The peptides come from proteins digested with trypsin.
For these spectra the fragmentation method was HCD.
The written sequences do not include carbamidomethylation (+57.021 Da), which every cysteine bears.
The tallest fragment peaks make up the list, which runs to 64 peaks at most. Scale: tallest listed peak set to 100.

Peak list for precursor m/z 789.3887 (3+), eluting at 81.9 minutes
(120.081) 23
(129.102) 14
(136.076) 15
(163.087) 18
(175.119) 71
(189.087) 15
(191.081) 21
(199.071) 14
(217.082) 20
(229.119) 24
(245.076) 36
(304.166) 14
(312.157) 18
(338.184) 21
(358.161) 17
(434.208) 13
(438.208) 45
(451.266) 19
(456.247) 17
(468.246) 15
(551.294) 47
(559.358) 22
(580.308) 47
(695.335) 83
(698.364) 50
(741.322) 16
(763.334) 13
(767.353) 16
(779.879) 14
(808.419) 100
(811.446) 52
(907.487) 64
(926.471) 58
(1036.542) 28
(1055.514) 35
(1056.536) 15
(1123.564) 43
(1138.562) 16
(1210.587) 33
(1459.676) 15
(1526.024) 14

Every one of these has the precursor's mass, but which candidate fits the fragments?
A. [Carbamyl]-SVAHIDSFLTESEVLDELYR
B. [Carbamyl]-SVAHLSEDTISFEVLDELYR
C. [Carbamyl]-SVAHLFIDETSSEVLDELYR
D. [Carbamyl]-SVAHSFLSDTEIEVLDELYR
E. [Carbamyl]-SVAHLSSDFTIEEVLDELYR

C
Matches among the b and y ions: 13 for A, 13 for B, 17 for C, 11 for D and 12 for E.

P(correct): 0.99
Explained peaks: F immonium (120.08); Y immonium (136.08); y1 (175.12); int. TS (189.09); int. SE-H2O (199.07); int. SE (217.08); int. ID (229.12); int. DE (245.08); y2 (338.18); int. IDE (358.16); b4 (438.21); y3 (451.27); b5 (551.29); y4 (580.31); y5 (695.34); b6 (698.36); b14^2 (779.88); y6 (808.42); b7 (811.45); y7 (907.49); b8 (926.47); b9 (1055.51); y9 (1123.56); b10-H2O (1138.56); y10 (1210.59); b13 (1459.68)